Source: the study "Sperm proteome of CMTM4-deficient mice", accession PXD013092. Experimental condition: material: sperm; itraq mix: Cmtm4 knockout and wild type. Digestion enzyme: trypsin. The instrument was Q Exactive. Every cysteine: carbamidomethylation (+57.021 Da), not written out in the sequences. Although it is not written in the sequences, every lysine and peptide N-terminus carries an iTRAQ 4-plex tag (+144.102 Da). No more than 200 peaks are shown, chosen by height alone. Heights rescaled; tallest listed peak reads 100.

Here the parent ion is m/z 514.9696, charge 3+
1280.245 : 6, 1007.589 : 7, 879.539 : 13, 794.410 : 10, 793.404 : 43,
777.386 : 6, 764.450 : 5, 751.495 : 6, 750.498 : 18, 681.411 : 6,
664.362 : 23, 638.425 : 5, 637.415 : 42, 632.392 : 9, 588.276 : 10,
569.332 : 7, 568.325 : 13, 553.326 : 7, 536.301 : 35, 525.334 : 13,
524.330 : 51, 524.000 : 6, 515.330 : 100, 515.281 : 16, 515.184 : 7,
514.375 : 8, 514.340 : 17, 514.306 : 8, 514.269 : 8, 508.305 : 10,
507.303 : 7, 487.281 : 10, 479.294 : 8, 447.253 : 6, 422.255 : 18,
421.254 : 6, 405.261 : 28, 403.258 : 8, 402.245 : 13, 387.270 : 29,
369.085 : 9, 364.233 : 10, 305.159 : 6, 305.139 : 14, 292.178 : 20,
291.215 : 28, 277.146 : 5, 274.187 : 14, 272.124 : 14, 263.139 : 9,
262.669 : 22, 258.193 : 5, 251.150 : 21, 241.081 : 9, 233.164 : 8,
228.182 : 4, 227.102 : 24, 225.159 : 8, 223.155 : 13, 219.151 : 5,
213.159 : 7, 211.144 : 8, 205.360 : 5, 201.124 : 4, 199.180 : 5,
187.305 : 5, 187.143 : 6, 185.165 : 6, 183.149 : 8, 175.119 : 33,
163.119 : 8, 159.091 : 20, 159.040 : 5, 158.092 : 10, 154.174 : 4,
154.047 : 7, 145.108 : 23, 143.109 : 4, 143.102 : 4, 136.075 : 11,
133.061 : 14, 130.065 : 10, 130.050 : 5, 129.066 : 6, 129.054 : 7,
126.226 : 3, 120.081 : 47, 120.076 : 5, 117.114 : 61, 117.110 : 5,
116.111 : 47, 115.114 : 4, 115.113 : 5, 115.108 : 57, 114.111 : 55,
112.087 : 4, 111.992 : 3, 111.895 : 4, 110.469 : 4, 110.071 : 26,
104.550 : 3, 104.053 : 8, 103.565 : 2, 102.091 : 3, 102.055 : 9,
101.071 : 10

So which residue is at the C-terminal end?
Arginine, R.

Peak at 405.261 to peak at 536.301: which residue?
The gap equals 131.040 and corresponds to methionine (M), which has a residue mass of 131.040.

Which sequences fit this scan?
FIMQELLHIVR, probability 0.99

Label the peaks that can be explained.
immonium Q 101.071, immonium E 102.055, immonium M 104.053, immonium H 110.071, immonium R-NH3 112.087, reporter 114.111, reporter 115.108, reporter 115.113, reporter 115.114, reporter 116.111, reporter 117.110, reporter 117.114, immonium F 120.081, tag ion 145.108, y1-NH3 158.092, y1 175.119, int(IV-CO) 185.165, int(IV) 213.159, int(LH-CO) 223.155, int(LH) 251.150, y4++ 262.669, y2 274.187, b1 292.178, int(LLH) 364.233, y3 387.270, b2 405.261, y4-NH3 507.303, a3 508.305, y4 524.330, y4 13C 525.334, b3 536.301, y5 637.415, b4 664.362, y6 750.498, y6 13C 751.495, b5 793.404, b5 13C 794.410, y7 879.539, y8 1007.589